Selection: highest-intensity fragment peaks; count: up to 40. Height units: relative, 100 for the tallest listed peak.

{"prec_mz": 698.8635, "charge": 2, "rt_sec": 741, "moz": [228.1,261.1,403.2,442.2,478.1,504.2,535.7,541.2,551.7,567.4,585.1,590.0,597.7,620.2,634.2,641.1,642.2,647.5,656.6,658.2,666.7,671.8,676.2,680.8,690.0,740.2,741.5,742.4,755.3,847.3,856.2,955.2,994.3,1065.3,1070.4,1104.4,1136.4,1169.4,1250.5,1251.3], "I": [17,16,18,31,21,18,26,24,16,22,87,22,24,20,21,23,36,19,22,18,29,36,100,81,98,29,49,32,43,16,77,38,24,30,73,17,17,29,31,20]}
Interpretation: LNVDVTNHTAANK
Conf.: 99%
Modifications: none
Molecular formula: C58H97N19O21
Precursor mass error: +1.3 ppm
Matched intensity: 58%
Bond coverage: 11 of 12
Neutral mass: 1395.712 Da
Stretches of unproven order: L1-N2
Annotated peaks:
  228.1 b(2)
  261.1 y(2)
  403.2 y(4)
  442.2 b(4)
  478.1 y(9)^2
  504.2 y(5)
  535.7 y(10)^2
  541.2 b(5)
  585.1 y(11)^2
  641.1 y(6)
  642.2 b(6)
  690.0 p-H2O^2
  755.3 y(7)
  856.2 y(8)
  955.2 y(9)
  994.3 b(9)
  1065.3 b(10)
  1070.4 y(10)
  1136.4 b(11)
  1169.4 y(11)
  1250.5 b(12)
  1251.3 b(12) 13C

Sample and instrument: The protease used was trypsin. MS instrument: Orbitrap Fusion Lumos | fragmentation: CID. Fragment tolerance: 0.5 m/z.